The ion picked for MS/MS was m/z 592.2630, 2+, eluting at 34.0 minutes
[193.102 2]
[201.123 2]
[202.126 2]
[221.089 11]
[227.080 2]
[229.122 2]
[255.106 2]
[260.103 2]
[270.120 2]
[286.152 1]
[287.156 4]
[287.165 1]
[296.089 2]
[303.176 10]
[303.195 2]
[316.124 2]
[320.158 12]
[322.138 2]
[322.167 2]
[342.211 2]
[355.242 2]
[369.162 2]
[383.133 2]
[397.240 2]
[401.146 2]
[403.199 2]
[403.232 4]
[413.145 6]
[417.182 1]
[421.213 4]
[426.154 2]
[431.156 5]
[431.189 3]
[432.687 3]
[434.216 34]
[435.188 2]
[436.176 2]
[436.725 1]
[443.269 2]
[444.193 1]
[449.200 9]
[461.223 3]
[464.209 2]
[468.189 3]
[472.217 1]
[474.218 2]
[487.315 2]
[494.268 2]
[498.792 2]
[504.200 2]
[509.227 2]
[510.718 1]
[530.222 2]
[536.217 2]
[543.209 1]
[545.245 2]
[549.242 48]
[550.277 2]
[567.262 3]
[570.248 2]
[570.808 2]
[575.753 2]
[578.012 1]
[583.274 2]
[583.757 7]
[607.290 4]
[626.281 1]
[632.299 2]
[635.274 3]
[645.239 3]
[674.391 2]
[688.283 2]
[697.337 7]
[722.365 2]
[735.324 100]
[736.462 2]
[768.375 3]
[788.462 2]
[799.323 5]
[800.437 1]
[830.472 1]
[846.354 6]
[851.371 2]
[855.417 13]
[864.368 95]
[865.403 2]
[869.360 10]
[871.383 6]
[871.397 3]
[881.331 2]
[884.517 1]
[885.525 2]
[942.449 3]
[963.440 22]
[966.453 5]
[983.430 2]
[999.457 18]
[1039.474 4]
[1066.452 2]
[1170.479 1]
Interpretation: GYVEWDMAGR
Assignment confidence: very high, 99%
Also possible: none
Precursor mass error: -1.1 ppm
Explained intensity: 64%
Bond coverage: 6 of 9
Protein: 7-cyano-7-deazaguanine synthase (queC, B8H3X3)
Position in protein: 228-237
Taxon: Caulobacter vibrioides
Neutral mass: 1182.511 Da
Ions assigned:
- 221.089: b2
- 260.103: internal MAG
- 286.152: y3-17
- 303.176: y3
- 320.158: b3
- 413.145: internal EWD-18
- 417.182: y4-17
- 431.156: internal EWD
- 431.189: b4-18
- 432.687: y7^2
- 434.216: y4
- 449.200: b4
- 530.222: internal VEWD
- 549.242: y5
- 583.757: precursor-17^2
- 635.274: b5
- 735.324: y6
- 846.354: y7-18
- 864.368: y7
- 881.331: b7
- 963.440: y8

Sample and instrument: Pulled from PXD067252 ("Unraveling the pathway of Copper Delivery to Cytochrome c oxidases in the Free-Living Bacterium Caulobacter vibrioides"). The biological material was derived from Caulobacter vibrioides NA1000. The sample: strain: NA1000; material: whole cells. Protein cleavage by trypsin. Instrument | timsTOF Pro.